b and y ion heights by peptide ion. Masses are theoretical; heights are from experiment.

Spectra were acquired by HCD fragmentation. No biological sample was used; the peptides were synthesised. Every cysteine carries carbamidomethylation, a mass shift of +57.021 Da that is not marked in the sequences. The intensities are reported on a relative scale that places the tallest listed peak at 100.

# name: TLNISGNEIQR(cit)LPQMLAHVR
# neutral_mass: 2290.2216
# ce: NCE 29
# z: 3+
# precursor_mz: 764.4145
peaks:
{175.119, 7} [y1]
{215.139, 35} [b2]
{274.187, 4} [y2]
{329.182, 43} [b3]
{411.246, 6} [y3]
{442.266, 8} [b4]
{476.263, 20} [y8^2]
{482.283, 9} [y4]
{595.367, 8} [y5]
{675.377, 2} [y11^2]
{726.408, 8} [y6]
{731.919, 4} [y12^2]
{829.405, 2} [b8]
{853.462, 2} [y14^2]
{854.466, 6} [y7]
{881.973, 15} [y15^2]
{925.489, 41} [y16^2]
{951.519, 100} [y8]
{982.031, 13} [y17^2]
{1009.528, 5} [b18^2]
{1039.052, 20} [y18^2]
{1064.603, 23} [y9]
{1221.688, 7} [y10]
{1349.747, 6} [y11]

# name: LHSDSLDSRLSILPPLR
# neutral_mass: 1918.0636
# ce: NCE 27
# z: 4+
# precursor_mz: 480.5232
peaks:
{175.119, 4} [y1]
{241.658, 34} [y4^2]
{251.150, 15} [b2]
{298.200, 1} [y5^2]
{338.182, 2} [b3]
{385.256, 29} [y3]
{482.309, 100} [y4]
{506.246, 2} [b9^2]
{540.241, 3} [b5]
{562.788, 5} [b10^2]
{576.367, 2} [y10^2]
{582.325, 5} [b16^3]
{595.393, 3} [y5]
{606.304, 61} [b11^2]
{633.880, 8} [y11^2]
{662.846, 55} [b12^2]
{719.388, 17} [b13^2]
{768.352, 3} [b7]
{1211.601, 3} [b11]

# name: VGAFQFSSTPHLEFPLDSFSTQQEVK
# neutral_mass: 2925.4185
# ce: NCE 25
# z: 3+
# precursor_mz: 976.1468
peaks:
{147.113, 6} [y1]
{157.097, 12} [b2]
{228.134, 30} [b3]
{246.181, 6} [y2]
{375.203, 18} [b4]
{503.261, 21} [b5]
{580.280, 6} [b11^2]
{631.341, 3} [y5]
{636.822, 6} [b12^2]
{650.330, 18} [b6]
{689.846, 42} [y12^2]
{701.344, 24} [b13^2]
{732.389, 9} [y6]
{737.362, 3} [b7]
{763.380, 18} [y13^2]
{774.878, 27} [b14^2]
{819.421, 24} [y7]
{823.404, 6} [b15^2]
{824.394, 3} [b8]
{879.946, 6} [b16^2]
{937.460, 12} [b17^2]
{952.973, 6} [y16^2]
{966.489, 12} [y8]
{980.976, 6} [b18^2]
{1001.499, 39} [y17^2]
{1052.023, 18} [y18^2]
{1053.521, 27} [y9]
{1054.510, 15} [b19^2]
{1095.539, 21} [y19^2]
{1139.055, 79} [y20^2]
{1159.553, 3} [b11]
{1168.548, 21} [y10]
{1212.589, 100} [y21^2]
{1276.608, 48} [b23^2]
{1281.632, 9} [y11]
{1350.153, 15} [y23^2]
{1378.685, 52} [y12]
{1385.672, 3} [y24^2]
{1401.680, 6} [b13]
{1414.182, 6} [y25^2]
{1525.753, 12} [y13]
{1548.748, 15} [b14]
{1654.796, 6} [y14]

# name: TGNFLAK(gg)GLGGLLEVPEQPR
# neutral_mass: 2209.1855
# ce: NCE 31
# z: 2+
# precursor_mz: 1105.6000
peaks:
{175.119, 2} [y1]
{272.172, 12} [y2]
{273.119, 6} [b3]
{400.230, 8} [y3]
{420.188, 10} [b4]
{529.273, 3} [y4]
{533.272, 7} [b5]
{604.309, 7} [b6]
{626.326, 100} [y5]
{725.394, 25} [y6]
{803.949, 5} [y14^2]
{839.468, 6} [y15^2]
{846.447, 19} [b7]
{854.437, 18} [y7]
{896.010, 2} [y16^2]
{903.468, 5} [b8]
{967.521, 18} [y8]
{969.544, 3} [y17^2]
{1016.552, 15} [b9]
{1073.574, 3} [b10]
{1080.605, 7} [y9]
{1130.595, 3} [b11]
{1137.626, 15} [y10]
{1194.648, 44} [y11]
{1243.679, 4} [b12]
{1307.732, 12} [y12]
{1356.763, 4} [b13]
{1364.753, 56} [y13]
{1485.806, 4} [b14]
{1584.874, 10} [b15]
{1606.891, 15} [y14]
{1677.928, 13} [y15]
{1791.012, 3} [y16]

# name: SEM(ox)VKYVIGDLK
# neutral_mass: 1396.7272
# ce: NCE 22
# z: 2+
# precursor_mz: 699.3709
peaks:
{147.113, 17} [y1]
{217.082, 5} [b2]
{260.197, 100} [y2]
{364.117, 22} [b3]
{375.224, 5} [y3]
{432.245, 20} [y4]
{463.186, 19} [b4]
{545.329, 12} [y5]
{569.776, 9} [b10^2]
{591.334, 48} [y10^2]
{626.318, 3} [b11^2]
{644.398, 8} [y6]
{655.855, 2} [y11^2]
{754.344, 7} [b6]
{807.461, 27} [y7]
{853.412, 13} [b7]
{935.556, 19} [y8]
{966.496, 12} [b8]
{1034.625, 11} [y9]
{1138.545, 65} [b10]
{1251.629, 12} [b11]

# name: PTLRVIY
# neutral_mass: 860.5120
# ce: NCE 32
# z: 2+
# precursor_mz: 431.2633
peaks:
{182.081, 14} [y1]
{199.108, 7} [b2]
{234.650, 13} [b4^2]
{284.184, 13} [b5^2]
{295.165, 2} [y2]
{340.726, 4} [b6^2]
{468.293, 13} [b4]
{550.335, 9} [y4]
{567.361, 22} [b5]
{663.419, 41} [y5]
{680.445, 8} [b6]
{764.466, 100} [y6]

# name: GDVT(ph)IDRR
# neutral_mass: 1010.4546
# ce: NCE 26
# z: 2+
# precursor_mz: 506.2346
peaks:
{173.056, 2} [b2]
{175.119, 20} [y1]
{272.124, 5} [b3]
{280.169, 29} [y4^2]
{331.220, 100} [y2]
{370.676, 8} [y5^2]
{420.210, 54} [y6^2]
{446.247, 18} [y3]
{453.138, 7} [b4]
{477.724, 3} [y7^2]
{559.331, 14} [y4]
{566.222, 4} [b5]
{681.249, 15} [b6]
{740.345, 6} [y5]
{837.350, 4} [b7]

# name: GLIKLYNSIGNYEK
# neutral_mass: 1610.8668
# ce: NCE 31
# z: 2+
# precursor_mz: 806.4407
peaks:
{147.113, 17} [y1]
{171.113, 18} [b2]
{276.155, 16} [y2]
{284.197, 18} [b3]
{412.292, 3} [b4]
{439.219, 21} [y3]
{525.376, 4} [b5]
{553.262, 16} [y4]
{610.283, 89} [y5]
{664.846, 45} [y11^2]
{688.439, 1} [b6]
{721.388, 32} [y12^2]
{723.367, 35} [y6]
{777.930, 4} [y13^2]
{802.482, 15} [b7]
{810.399, 100} [y7]
{889.514, 5} [b8]
{1002.598, 6} [b9]
{1059.620, 1} [b10]
{1173.663, 2} [b11]
{1328.684, 33} [y11]
{1441.769, 6} [y12]